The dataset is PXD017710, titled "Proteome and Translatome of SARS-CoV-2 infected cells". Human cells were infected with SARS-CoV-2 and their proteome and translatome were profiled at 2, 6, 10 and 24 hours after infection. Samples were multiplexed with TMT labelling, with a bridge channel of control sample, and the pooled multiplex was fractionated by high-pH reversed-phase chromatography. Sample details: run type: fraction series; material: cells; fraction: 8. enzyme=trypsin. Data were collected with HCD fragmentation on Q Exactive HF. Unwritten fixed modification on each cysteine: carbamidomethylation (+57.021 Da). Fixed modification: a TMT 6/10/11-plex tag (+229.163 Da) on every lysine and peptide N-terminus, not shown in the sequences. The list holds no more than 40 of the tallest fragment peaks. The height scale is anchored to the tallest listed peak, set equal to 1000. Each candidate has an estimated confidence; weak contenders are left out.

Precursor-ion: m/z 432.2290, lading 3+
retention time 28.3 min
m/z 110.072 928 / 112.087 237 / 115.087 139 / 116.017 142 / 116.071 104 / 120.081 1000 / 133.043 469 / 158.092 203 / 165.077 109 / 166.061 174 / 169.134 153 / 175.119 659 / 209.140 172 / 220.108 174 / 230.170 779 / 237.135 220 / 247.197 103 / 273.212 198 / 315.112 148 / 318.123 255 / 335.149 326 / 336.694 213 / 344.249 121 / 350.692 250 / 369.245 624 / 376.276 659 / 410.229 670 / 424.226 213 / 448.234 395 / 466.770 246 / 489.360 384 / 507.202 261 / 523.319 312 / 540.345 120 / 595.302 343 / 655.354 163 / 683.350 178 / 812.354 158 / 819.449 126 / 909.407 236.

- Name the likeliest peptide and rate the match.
  - RPGCFLCR: secure, 99%

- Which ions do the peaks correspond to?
  112.087 (immonium R-NH3); 120.081 (immonium F); 133.043 (immonium C(cam)); 158.092 (y1-NH3); 175.119 (y1); 230.170 (tag ion); 315.112 (internal-PGC); 318.123 (y2-NH3); 335.149 (y2); 350.692 (b4²⁺); 424.226 (b5²⁺); 448.234 (y3); 523.319 (b3-NH3); 540.345 (b3); 595.302 (y4); 683.350 (b4-NH3); 812.354 (y6); 909.407 (y7)

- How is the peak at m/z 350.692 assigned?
  Ion: b4²⁺. m/z: 350.692. Corresponds to the first 4 residues (RPGC), charge 2+.

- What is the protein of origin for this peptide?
  Peroxiredoxin-like 2A (PRXL2A, Q9BRX8), residues 82 to 89.